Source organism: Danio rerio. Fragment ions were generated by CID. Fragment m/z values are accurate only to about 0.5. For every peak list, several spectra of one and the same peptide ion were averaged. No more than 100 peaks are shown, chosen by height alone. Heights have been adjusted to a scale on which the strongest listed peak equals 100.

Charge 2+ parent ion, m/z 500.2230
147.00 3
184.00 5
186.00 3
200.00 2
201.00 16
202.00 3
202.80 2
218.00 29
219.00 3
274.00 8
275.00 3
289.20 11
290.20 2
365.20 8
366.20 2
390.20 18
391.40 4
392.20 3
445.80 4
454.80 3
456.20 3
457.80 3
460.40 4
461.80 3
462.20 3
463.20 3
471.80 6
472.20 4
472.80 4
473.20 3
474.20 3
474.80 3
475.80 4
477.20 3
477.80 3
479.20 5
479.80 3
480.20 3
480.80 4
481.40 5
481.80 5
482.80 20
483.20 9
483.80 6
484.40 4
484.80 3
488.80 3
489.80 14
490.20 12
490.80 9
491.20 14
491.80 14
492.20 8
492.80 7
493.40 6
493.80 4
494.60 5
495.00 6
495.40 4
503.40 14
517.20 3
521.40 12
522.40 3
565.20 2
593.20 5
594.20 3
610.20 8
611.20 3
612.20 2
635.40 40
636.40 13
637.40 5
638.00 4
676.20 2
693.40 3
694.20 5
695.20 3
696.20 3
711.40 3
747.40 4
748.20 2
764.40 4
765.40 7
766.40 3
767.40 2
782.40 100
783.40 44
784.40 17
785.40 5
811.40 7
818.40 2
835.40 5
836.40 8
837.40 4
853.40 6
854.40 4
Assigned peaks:
y(1) +K: 147.00
y(3) +AA: 289.20
y(4) +T: 390.20
y(5) +M: 521.40
y(6) +N: 635.40
y(7) +F: 782.40
b(2) +GC(cam): 218.00
b(3) +F: 365.20
b(4) +N: 479.20
b(5) +M: 610.20
b(6) +T: 711.40
b(8) +AA: 853.40
y(5)-H2O: 503.40
b(4)-NH3: 462.20
b(5)-NH3: 593.20
b(6)-NH3: 694.20
b(8)-H2O: 835.40
b(8)-NH3: 836.40
y(2)-NH3 or b(2)-NH3: 201.00
p-H2O(2+): 491.20
b(3) iso1: 366.20
y(4) iso1: 391.40
y(5) iso1: 522.40
b(5) iso1: 611.20
y(6) iso1: 636.40
b(6)-NH3 iso1: 695.20
y(7) iso1: 783.40
b(8)-NH3 iso1: 837.40
b(8) iso1: 854.40
Peptide: GC(cam)FNMTAAK
Estimated confidence: firm
Mods: carbamidomethylation on C2 | Chemical formula: C41H66N12O13S2 | Explained intensity: 55% | Bonds covered: 6 of 8